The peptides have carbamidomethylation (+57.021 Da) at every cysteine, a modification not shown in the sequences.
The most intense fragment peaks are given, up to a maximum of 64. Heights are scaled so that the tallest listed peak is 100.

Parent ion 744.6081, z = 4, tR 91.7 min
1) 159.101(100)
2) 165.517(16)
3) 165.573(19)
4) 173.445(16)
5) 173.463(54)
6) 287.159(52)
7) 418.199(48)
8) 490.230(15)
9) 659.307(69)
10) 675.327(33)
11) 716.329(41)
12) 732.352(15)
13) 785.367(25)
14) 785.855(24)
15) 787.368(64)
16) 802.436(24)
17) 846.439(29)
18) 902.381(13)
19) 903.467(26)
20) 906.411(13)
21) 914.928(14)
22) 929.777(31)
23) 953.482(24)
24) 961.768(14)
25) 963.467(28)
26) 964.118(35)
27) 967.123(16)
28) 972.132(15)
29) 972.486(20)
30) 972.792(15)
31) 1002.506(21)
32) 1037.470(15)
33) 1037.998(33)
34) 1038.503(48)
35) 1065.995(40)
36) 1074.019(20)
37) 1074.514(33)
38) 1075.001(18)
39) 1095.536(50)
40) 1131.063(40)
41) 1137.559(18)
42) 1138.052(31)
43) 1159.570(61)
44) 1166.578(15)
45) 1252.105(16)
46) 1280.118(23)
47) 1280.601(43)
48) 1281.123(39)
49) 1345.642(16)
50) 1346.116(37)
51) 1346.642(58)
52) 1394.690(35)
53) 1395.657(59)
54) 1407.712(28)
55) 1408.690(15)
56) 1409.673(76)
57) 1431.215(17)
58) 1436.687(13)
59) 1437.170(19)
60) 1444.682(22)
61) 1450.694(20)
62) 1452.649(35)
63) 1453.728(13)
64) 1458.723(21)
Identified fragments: {"z1": 159.101, "z2": 287.159, "z3": 418.199, "c5": 490.230, "z6": 659.307, "y6": 675.327, "z7": 716.329, "y7": 732.352, "z15^2+": 785.367, "z8": 787.368, "c8": 846.439, "z9": 902.381, "c9": 903.467, "z17^2+": 906.411, "z26^3+": 929.777, "z27^3+": 963.467, "c18^2+": 1002.506, "z19^2+": 1037.470, "z20^2+": 1065.995, "c20^2+": 1095.536, "c21^2+": 1131.063, "c22^2+": 1159.570, "c25^2+": 1280.118, "c26^2+": 1345.642, "c13": 1407.712, "c27^2+": 1409.673, "z27^2+": 1444.682}
ID: ATEGNRVTGVYELSLCHVADAGSPGMQR
Reliability: 99%
Formula: C123H199N39O43S2 | Matched intensity: 51% | Cleavages seen: 15 of 27 | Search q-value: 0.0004 | Measured neutral mass: 2974.403 Da

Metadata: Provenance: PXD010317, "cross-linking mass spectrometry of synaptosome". Organism: Mus musculus. Experimental condition: run type: fraction series; strain: C57BL/6; material: cerebellum; extract: synaptosome fraction; treatment: DSSO cross-linking; fraction: SCX fraction 17. Digested with trypsin. Peptides were fragmented with ETD and the spectra were recorded on LTQ Orbitrap Elite.